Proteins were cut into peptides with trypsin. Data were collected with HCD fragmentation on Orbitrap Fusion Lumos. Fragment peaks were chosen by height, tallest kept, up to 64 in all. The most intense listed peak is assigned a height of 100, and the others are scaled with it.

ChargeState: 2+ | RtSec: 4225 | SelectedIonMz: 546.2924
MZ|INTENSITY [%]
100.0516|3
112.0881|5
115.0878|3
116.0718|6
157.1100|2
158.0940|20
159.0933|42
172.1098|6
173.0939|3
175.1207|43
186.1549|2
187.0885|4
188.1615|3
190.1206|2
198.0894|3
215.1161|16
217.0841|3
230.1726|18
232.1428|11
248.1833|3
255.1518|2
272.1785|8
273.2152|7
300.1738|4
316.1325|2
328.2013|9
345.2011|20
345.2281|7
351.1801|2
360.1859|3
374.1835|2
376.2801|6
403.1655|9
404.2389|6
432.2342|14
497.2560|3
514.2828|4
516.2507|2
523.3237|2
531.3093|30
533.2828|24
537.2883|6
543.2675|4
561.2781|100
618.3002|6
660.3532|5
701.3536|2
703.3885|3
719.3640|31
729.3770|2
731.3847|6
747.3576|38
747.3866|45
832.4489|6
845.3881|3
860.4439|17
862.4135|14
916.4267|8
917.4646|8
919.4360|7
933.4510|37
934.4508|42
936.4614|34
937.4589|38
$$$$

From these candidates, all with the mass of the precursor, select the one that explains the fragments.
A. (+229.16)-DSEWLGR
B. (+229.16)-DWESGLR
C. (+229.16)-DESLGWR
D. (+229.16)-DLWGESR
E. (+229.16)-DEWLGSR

(A)
Counting the matched b and y ions gives 12 for A, 6 for B, 7 for C, 4 for D and 4 for E.

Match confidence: 99%
Peak identities: 561.2781 [b3], 747.3866 [y6], 175.1207 [y1], 159.0933 [immonium W], 747.3576 [b4], 719.3640 [a4], 531.3093 [y4], 533.2828 [a3], 158.0940 [y1-NH3], 345.2011 [b1], 230.1726 [cleaved tag], 860.4439 [b5], 215.1161 [y2-NH3], 432.2342 [b2], 232.1428 [y2], 328.2013 [y3-NH3], 403.1655 [SEW internal], 917.4646 [b6], 272.1785 [WL-CO internal], 345.2281 [y3], 404.2389 [a2], 832.4489 [a5], 537.2883 [parent-H2O++], 660.3532 [y5], 112.0881 [immonium R-NH3], 514.2828 [y4-NH3], 300.1738 [WL internal], 543.2675 [b3-H2O], 217.0841 [SE internal], 316.1325 [EW internal], 157.1100 [y1-H2O], 729.3770 [y6-H2O], 516.2507 [SEWL internal]